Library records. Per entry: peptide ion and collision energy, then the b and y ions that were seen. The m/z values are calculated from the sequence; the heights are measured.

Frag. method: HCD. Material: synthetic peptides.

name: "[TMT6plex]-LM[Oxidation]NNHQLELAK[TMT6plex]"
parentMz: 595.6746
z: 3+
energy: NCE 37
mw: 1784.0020
peaks:
- [343.2543, 110, "b1"]
- [376.2757, 610, "y1"]
- [428.2209, 440, "b5^2"]
- [447.3128, 910, "y2"]
- [465.7947, 10, "y6^2"]
- [490.2897, 50, "b2"]
- [492.2502, 700, "b6^2"]
- [534.3242, 70, "y7^2"]
- [548.7922, 130, "b7^2"]
- [560.3969, 810, "y3"]
- [604.3326, 80, "b3"]
- [613.3135, 180, "b8^2"]
- [669.8555, 20, "b9^2"]
- [689.4395, 930, "y4"]
- [718.3755, 430, "b4"]
- [802.5236, 1000, "y5"]
- [855.4344, 240, "b5"]
- [930.5822, 200, "y6"]
- [983.4930, 20, "b6"]
- [1067.6411, 10, "y7"]

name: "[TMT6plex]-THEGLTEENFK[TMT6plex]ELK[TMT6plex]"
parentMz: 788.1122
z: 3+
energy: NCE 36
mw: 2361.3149
peaks:
- [331.2179, 340, "b1"]
- [376.2757, 1000, "y1"]
- [468.2768, 230, "b2"]
- [488.3338, 100, "y4^2"]
- [489.3598, 290, "y2"]
- [561.8680, 160, "y5^2"]
- [597.3194, 280, "b3"]
- [618.4024, 250, "y3"]
- [618.8895, 190, "y6^2"]
- [654.3409, 180, "b4"]
- [683.4108, 200, "y7^2"]
- [767.4249, 350, "b5"]
- [798.4559, 200, "y9^2"]
- [868.4726, 100, "b6"]
- [872.9672, 110, "b11^2"]
- [883.5087, 460, "y11^2"]
- [937.4885, 140, "b12^2"]
- [948.0300, 240, "y12^2"]
- [975.6603, 110, "y4"]
- [994.0305, 100, "b13^2"]
- [997.5152, 140, "b7"]
- [1016.5594, 260, "y13^2"]
- [1126.5577, 150, "b8"]
- [1240.6007, 110, "b9"]

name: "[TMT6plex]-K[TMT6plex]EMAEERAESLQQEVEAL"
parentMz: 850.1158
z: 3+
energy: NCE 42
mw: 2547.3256
peaks:
- [132.1019, 1000, "y1"]
- [203.1390, 450, "y2"]
- [294.2177, 120, "b1^2"]
- [358.7390, 440, "b2^2"]
- [424.2592, 210, "b3^2"]
- [459.7778, 190, "b4^2"]
- [524.2991, 330, "b5^2"]
- [587.4281, 330, "b1"]
- [588.8204, 190, "b6^2"]
- [666.8709, 190, "b7^2"]
- [702.3895, 50, "b8^2"]
- [716.4707, 240, "b2"]
- [766.9108, 300, "b9^2"]
- [810.4268, 340, "b10^2"]
- [847.5112, 110, "b3"]
- [866.9688, 390, "b11^2"]
- [918.5483, 170, "b4"]
- [930.9981, 530, "b12^2"]
- [995.0274, 210, "b13^2"]
- [1047.5909, 190, "b5"]
- [1059.5487, 190, "b14^2"]
- [1176.6334, 90, "b6"]

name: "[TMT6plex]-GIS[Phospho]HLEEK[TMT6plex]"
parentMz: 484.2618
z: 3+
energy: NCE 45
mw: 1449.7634
peaks:
- [287.1917, 540, "b1"]
- [352.6701, 20, "b4^2"]
- [376.2757, 1000, "y1"]
- [400.2757, 500, "b2"]
- [505.3183, 890, "y2"]
- [634.3609, 980, "y3"]
- [747.4450, 250, "y4"]

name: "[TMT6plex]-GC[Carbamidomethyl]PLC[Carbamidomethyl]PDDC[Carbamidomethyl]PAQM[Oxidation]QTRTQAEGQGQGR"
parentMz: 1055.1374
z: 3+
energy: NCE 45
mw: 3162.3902
peaks:
- [175.1190, 290, "y1"]
- [232.1404, 110, "y2"]
- [287.1917, 440, "b1"]
- [360.1990, 70, "y3"]
- [417.2205, 160, "y4"]
- [447.2223, 1000, "b2"]
- [544.2751, 210, "b3"]
- [545.2791, 70, "y5"]
- [594.2974, 90, "y11^2"]
- [602.3005, 590, "y6"]
- [644.8213, 20, "y12^2"]
- [657.3591, 530, "b4"]
- [708.8505, 60, "y13^2"]
- [731.3431, 120, "y7"]
- [802.3802, 220, "y8"]
- [817.3898, 530, "b5"]
- [930.4388, 170, "y9"]
- [1029.4695, 100, "b7"]
- [1031.4865, 250, "y10"]
- [1144.4965, 220, "b8"]
- [1304.5271, 50, "b9"]

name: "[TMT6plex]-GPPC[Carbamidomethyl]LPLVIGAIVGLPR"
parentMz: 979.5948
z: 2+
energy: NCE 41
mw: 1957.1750
peaks:
- [175.1190, 240, "y1"]
- [272.1717, 400, "y2"]
- [287.1917, 970, "b1"]
- [384.2444, 290, "b2"]
- [385.2558, 90, "y3"]
- [442.2773, 170, "y4"]
- [481.2972, 30, "b3"]
- [541.3456, 130, "y5"]
- [641.3278, 630, "b4"]
- [654.4297, 70, "y6"]
- [725.4669, 70, "y7"]
- [754.4119, 830, "b5"]
- [782.4883, 250, "y8"]
- [836.5026, 30, "y16^2"]
- [851.4647, 30, "b6"]
- [895.5724, 240, "y9"]
- [964.5488, 370, "b7"]
- [994.6407, 180, "y10"]
- [1063.6172, 210, "b8"]
- [1107.7249, 100, "y11"]
- [1176.7012, 50, "b9"]
- [1204.7776, 1000, "y12"]
- [1233.7227, 50, "b10"]
- [1304.7598, 70, "b11"]
- [1317.8617, 170, "y13"]
- [1417.8439, 10, "b12"]
- [1477.8923, 110, "y14"]
- [1574.9451, 200, "y15"]
- [1671.9978, 100, "y16"]